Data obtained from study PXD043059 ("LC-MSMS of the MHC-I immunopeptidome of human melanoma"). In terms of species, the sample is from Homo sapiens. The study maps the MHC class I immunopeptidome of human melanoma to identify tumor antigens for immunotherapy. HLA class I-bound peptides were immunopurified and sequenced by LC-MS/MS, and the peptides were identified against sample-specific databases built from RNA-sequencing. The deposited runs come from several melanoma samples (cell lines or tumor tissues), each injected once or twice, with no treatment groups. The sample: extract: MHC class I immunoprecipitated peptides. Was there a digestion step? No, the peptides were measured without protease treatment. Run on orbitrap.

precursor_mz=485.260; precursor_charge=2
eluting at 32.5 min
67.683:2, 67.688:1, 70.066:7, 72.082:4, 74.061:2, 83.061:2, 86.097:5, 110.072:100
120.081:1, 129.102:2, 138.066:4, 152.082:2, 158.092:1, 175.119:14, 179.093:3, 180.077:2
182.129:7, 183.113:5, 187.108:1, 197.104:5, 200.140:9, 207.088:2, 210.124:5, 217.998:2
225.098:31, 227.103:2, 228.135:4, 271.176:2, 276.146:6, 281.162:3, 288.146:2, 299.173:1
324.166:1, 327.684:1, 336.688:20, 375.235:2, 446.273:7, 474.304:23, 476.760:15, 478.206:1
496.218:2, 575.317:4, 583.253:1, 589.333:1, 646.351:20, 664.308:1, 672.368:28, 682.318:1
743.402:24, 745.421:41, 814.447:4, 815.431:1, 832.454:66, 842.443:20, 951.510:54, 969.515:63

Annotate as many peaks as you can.
175.119: y1 | 474.304: y4 | 589.333: y5 | 646.351: y6 | 745.421: y7 | 832.454: y8 | 225.098: b2 | 324.166: b3 | 496.218: b5 | 583.253: b6 | 682.318: b7 | 158.092: y1-NH3 | 271.176: y2-NH3 | 814.447: y8-H2O | 815.431: y8-NH3 | 207.088: b2-H2O | 478.206: b5-H2O | 664.308: b7-H2O | 197.104: a2 | 969.515: parent | 187.108: internal SV | 72.082: imm V | 86.097: imm L/I | 110.072: imm H

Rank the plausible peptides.
HSVGDSVLR [firm]
Likely co-fragmented peptide: QVAPEATVR (2+), giving 228.135: b2 | 299.173: b3 | 375.235: y3 | 446.273: y4 | 575.317: y5 | 672.368: y6 | 743.402: y7